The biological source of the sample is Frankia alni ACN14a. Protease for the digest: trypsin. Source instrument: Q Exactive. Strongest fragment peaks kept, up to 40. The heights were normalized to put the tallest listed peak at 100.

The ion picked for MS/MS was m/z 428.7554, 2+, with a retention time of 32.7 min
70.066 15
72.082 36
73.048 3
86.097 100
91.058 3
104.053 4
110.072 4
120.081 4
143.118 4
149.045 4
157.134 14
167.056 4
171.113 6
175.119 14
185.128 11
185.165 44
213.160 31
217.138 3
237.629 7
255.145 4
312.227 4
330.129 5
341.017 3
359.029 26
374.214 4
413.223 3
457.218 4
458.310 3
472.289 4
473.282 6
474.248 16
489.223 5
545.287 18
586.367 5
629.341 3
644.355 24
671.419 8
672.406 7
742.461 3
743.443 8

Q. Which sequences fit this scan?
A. VLVAPMAR
Assignment confidence: 95%

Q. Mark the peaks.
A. P immonium at 70.07, V immonium at 72.08, L/I immonium at 86.10, M immonium at 104.05, VA-CO internal at 143.12, VA internal at 171.11, y(1) at 175.12, a(2) at 185.17, b(2) at 213.16, y(4)^2+ at 237.63, b(3) at 312.23, y(4)-NH3 at 457.22, y(4) at 474.25, y(5) at 545.29, y(6) at 644.36

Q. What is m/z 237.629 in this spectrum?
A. m/z 237.629 is identified as y(4)^2+, representing the last 4 residues (PMAR), charge 2+.

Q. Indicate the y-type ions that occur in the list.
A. y1, y4, y5 and y6.